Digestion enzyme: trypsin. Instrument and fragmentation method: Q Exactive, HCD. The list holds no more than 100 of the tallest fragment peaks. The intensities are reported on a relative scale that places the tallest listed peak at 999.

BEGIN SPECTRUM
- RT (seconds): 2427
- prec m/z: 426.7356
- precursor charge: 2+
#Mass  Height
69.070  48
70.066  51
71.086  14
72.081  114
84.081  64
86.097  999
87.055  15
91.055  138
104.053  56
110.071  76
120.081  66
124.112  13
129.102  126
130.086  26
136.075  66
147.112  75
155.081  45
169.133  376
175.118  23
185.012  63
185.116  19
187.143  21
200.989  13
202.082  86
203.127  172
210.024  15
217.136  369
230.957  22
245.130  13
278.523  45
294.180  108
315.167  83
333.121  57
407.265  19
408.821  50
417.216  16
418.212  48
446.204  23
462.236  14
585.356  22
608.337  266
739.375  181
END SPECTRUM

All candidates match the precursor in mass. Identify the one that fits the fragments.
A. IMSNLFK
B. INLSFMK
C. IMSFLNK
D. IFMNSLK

A, sequence IMSNLFK. Matched b and y ions by option: 7 for A, 2 for B, 4 for C and 2 for D.

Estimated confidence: 0.99
Fragment ions: 84.081 = Imm-K-NH3, 86.097 = Imm-L/I, 87.055 = Imm-N, 104.053 = Imm-M, 120.081 = Imm-F, 129.102 = y1-H2O+, 130.086 = y1-NH3+, 147.112 = y1+, 202.082 = internal SN, 217.136 = a2+, 245.130 = b2+, 294.180 = y2+, 315.167 = internal SNL, 333.121 = internal MSN, 407.265 = y3+, 418.212 = a4+, 446.204 = b4+, 462.236 = internal SNLF, 608.337 = y5+, 739.375 = y6+